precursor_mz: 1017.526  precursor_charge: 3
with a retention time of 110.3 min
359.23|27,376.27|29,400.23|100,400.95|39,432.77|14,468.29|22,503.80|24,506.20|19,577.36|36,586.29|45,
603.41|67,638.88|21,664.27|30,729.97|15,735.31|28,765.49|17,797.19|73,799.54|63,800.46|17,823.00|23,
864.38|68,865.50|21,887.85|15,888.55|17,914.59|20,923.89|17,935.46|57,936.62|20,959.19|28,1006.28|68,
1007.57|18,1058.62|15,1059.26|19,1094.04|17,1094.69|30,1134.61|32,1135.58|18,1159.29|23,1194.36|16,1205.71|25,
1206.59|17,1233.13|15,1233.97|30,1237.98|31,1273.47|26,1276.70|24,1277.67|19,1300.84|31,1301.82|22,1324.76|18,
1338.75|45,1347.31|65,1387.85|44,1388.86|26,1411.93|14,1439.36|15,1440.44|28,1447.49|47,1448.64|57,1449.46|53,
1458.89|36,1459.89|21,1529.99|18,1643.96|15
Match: (+229.16)-EFASAEAAQAAMNAASGSEIDGRPIK(+229.16) (almost certain)
PTMs: a TMT 6/10/11-plex tag on the N-terminus and a TMT 6/10/11-plex tag on K26
Molecular formula: C124[13C]8H214N34[15N]2O44S
Monoisotopic mass: 3049.5544 Da
Intensity explained: 65%
Bond coverage: 20 of 25
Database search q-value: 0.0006
Protein match: Nucleolin S homeolog (PAPYR_8034, A0ABQ8UBH7)
Taxon: Paratrimastix pyriformis
Ions assigned:
- 376.27: y1
- 586.29: y3
- 799.54: y5
- 400.23: y5^2+
- 914.59: y6
- 1300.84: y10
- 1387.85: y11
- 1458.89: y12
- 1529.99: y13
- 765.49: y13^2+
- 1643.96: y14
- 887.85: y15^2+
- 923.89: y16^2+
- 959.19: y17^2+
- 1058.62: y19^2+
- 1094.04: y20^2+
- 1194.36: y22^2+
- 1237.98: y23^2+
- 1273.47: y24^2+
- 359.23: b1
- 506.20: b2
- 577.36: b3
- 664.27: b4
- 735.31: b5
- 864.38: b6
- 935.46: b7
- 1006.28: b8
- 1134.61: b9
- 1205.71: b10
- 1276.70: b11
- 797.19: b14^2+
- 1233.13: b23^2+
- 729.97: y20^3+ or y12^2+
- 800.46: y5 13C
- 865.50: b6 13C
- 936.62: b7 13C
- 1135.58: b9 13C
- 1206.59: b10 13C
- 1277.67: b11 13C
- 1301.82: y10 13C
- 1388.86: y11 13C
- 1459.89: y12 13C

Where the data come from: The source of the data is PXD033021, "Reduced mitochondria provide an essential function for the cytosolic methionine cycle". organism=Paratrimastix pyriformis. The sample: material: cells; tmt channels: differential centrifugation subcellular fractions (LOPIT). Cleavage enzyme: trypsin. Instrument: Orbitrap Fusion, CID. Fragments were measured at unit resolution, so match them within 0.5 m/z.